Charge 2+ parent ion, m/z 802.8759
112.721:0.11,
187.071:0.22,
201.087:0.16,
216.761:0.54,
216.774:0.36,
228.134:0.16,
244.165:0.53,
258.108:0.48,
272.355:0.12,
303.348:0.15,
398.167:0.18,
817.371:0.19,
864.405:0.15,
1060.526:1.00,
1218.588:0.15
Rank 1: DAAESAPVDNEYVPK 90%
Mods: none
Calculated mass: 1603.7366 Da
Precursor error: +0.4 ppm
Cleavages seen: 6 of 14
Identified fragments: [(244.165, "y2"), (864.405, "y7"), (1060.526, "y9"), (1218.588, "y11"), (187.071, "b2"), (258.108, "b3"), (201.087, "internal-AE")]

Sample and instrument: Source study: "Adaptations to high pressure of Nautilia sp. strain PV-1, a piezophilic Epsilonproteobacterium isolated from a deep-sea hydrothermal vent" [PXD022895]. Sample from Nautilia sp. PV-1. Recorded for this sample: strain: PV-1; material: cells; genome: NZ_CP026530. For digestion, trypsin was used. For these measurements the instrument was Q Exactive HF.